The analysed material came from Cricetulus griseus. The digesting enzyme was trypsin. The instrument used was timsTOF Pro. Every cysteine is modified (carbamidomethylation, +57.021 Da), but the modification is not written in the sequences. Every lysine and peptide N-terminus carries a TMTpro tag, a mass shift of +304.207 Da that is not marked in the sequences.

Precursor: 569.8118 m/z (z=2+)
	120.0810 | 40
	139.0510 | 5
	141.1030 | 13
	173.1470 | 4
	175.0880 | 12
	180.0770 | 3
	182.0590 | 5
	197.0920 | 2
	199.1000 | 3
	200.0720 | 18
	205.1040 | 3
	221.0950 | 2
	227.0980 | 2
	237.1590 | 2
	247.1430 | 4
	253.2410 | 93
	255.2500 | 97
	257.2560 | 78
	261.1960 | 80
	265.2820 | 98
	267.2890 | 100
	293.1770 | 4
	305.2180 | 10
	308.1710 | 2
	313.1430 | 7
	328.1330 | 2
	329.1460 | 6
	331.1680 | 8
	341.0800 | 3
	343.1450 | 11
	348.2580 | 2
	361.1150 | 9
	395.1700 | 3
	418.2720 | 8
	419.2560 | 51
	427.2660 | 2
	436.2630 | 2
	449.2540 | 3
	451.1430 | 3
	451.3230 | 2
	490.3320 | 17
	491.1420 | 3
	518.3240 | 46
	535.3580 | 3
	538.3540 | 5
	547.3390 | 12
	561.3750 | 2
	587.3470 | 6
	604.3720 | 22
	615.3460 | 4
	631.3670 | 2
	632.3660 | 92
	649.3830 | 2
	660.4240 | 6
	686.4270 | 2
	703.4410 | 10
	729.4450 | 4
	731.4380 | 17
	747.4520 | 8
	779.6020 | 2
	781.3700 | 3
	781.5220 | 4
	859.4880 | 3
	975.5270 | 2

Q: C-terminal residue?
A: F, phenylalanine.

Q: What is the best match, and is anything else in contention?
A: NVNVQNF, fairly high

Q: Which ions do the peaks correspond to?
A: imm(F) at 120.0810; b1 at 419.2560; a2 at 490.3320; b2 at 518.3240; a3 at 604.3720; b3-NH3 at 615.3460; b3 at 632.3660; a4 at 703.4410; b4 at 731.4380; b5 at 859.4880

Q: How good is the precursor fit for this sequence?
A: Theory gives m/z 569.8124; the error is then -1.1 ppm.

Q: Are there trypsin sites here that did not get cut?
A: Missed cleavages: none.